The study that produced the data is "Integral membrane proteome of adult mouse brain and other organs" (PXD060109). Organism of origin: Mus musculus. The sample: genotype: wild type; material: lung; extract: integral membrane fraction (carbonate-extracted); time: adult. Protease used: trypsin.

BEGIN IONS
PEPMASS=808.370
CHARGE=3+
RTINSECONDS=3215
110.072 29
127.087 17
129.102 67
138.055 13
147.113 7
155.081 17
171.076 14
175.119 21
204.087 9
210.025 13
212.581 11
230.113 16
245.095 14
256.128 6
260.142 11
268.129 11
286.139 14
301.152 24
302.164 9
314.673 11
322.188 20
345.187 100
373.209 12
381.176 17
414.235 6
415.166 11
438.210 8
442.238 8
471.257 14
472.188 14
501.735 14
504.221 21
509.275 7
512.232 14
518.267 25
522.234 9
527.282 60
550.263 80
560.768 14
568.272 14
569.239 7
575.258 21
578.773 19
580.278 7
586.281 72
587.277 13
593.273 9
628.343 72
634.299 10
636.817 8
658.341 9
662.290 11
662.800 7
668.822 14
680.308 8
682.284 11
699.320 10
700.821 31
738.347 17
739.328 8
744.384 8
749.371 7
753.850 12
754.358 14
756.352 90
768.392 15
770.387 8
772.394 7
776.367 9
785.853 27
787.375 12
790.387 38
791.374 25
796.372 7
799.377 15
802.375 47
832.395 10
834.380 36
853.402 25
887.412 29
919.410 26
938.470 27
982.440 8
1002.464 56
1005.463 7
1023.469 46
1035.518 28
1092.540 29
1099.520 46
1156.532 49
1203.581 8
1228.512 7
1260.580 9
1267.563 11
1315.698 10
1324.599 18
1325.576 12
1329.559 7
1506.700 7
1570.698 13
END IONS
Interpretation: DGIKGDP(+15.99)GPP(+15.99)GPM(+15.99)GPP(+15.99)GGM(+15.99)P(+15.99)GLP(+15.99)GR
Conf.: 65%
Close rivals: DGIKGDP(+15.99)GPP(+15.99)GP(+15.99)MGPP(+15.99)GGM(+15.99)P(+15.99)GLP(+15.99)GR - 5%; other - 30%
Measured neutral mass: 2422.088 Da
Peaks accounted for (top candidate):
127.087  internal GP-CO
155.081  internal GP
171.076  internal P(+15.99)G
175.119  y1
245.095  internal PM(+15.99)
268.129  b3-H2O
286.139  b3
301.152  internal KGD
314.673  y6(2+)
345.187  y3
381.176  internal P(+15.99)GPP(+15.99)
414.235  b4
415.166  internal P(+15.99)GPM(+15.99)
471.257  b5
472.188  internal P(+15.99)GPM(+15.99)G
501.735  y10(2+)
512.232  b11(2+)
518.267  y11-CH4SO(2+)
550.263  y11(2+)
560.768  b12(2+)
568.272  b6-H2O
569.239  internal PP(+15.99)GPM(+15.99)G
578.773  y12(2+)
586.281  b6
628.343  y6
662.800  b14(2+)
668.822  y14-CH4SO(2+)
699.320  b7
700.821  y14(2+)
738.347  b8-H2O
739.328  b8-NH3
753.850  y16-CH4SO(2+)
754.358  y16-CH4SO(2+) M+1
756.352  b8
785.853  y16(2+)
802.375  prec-H2O(3+)
832.395  y8
834.380  y17(2+)
853.402  b9
887.412  y19-CH4SO(2+)
919.410  y19(2+)
938.470  y10-CH4SO
1002.464  y10
1005.463  b11-H2O
1023.469  b11
1035.518  y11-CH4SO
1092.540  y12-CH4SO
1099.520  y11
1156.532  y12
1260.580  b14-CH4SO
1267.563  b13
1324.599  b14
1506.700  y16-CH4SO
1570.698  y16